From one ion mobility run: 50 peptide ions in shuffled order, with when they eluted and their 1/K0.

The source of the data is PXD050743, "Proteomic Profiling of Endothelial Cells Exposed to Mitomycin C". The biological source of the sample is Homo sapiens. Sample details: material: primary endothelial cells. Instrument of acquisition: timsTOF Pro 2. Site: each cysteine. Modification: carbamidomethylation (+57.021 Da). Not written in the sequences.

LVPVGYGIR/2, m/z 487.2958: 28.5 min, 1/K0 0.842
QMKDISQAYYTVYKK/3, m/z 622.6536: 23.3 min, 1/K0 0.888
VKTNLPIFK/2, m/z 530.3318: 28.3 min, 1/K0 0.873
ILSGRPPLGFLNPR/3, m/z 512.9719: 43.0 min, 1/K0 0.803
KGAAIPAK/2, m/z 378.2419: 6.5 min, 1/K0 0.783
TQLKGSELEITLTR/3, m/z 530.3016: 31.7 min, 1/K0 0.797
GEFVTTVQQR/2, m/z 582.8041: 16.9 min, 1/K0 0.913
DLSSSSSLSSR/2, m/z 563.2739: 11.5 min, 1/K0 0.886
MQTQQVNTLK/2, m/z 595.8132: 12.1 min, 1/K0 0.918
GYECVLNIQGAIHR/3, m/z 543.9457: 35.9 min, 1/K0 0.823
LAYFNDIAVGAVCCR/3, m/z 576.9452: 46.0 min, 1/K0 0.875
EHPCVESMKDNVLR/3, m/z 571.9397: 18.2 min, 1/K0 0.860
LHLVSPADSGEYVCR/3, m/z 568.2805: 26.7 min, 1/K0 0.836
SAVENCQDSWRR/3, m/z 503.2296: 10.2 min, 1/K0 0.778
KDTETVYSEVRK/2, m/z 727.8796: 9.7 min, 1/K0 0.986
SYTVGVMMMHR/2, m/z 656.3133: 28.5 min, 1/K0 0.973
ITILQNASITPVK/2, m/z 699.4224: 39.4 min, 1/K0 0.982
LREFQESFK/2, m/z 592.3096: 18.3 min, 1/K0 0.929
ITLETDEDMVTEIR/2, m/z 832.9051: 40.4 min, 1/K0 1.074
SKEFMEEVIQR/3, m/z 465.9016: 26.4 min, 1/K0 0.767
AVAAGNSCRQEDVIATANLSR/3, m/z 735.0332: 22.1 min, 1/K0 1.013
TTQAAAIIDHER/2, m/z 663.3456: 14.7 min, 1/K0 0.981
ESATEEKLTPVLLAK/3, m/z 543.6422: 32.8 min, 1/K0 0.880
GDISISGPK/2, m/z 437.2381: 15.4 min, 1/K0 0.787
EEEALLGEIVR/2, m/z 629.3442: 42.7 min, 1/K0 0.936
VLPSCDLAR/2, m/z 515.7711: 18.3 min, 1/K0 0.852
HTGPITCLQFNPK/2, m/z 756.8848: 27.9 min, 1/K0 1.053
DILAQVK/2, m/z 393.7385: 24.3 min, 1/K0 0.741
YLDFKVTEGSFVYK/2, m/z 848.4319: 43.6 min, 1/K0 1.099
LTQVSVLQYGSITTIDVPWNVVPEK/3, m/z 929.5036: 60.9 min, 1/K0 1.128
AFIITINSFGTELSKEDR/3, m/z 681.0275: 53.4 min, 1/K0 0.906
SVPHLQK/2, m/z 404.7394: 8.6 min, 1/K0 0.775
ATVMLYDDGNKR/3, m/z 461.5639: 16.6 min, 1/K0 0.769
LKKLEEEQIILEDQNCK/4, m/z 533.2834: 23.6 min, 1/K0 0.833
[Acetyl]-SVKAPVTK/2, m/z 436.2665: 19.5 min, 1/K0 0.827
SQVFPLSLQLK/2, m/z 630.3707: 52.2 min, 1/K0 0.944
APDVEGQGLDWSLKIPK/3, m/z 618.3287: 45.2 min, 1/K0 0.865
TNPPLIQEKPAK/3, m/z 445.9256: 14.4 min, 1/K0 0.805
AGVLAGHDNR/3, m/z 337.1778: 7.3 min, 1/K0 0.710
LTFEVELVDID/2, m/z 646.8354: 60.3 min, 1/K0 0.907
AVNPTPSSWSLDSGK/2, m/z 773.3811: 28.4 min, 1/K0 1.049
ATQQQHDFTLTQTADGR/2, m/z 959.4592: 17.0 min, 1/K0 1.138
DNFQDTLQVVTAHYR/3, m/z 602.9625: 43.6 min, 1/K0 0.885
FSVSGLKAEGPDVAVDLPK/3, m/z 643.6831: 43.8 min, 1/K0 0.869
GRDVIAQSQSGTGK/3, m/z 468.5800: 7.5 min, 1/K0 0.753
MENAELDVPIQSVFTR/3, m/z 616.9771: 53.1 min, 1/K0 0.837
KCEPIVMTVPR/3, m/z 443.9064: 24.5 min, 1/K0 0.767
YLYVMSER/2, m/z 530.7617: 25.5 min, 1/K0 0.884
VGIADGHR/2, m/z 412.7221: 7.3 min, 1/K0 0.788
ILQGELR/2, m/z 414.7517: 16.9 min, 1/K0 0.773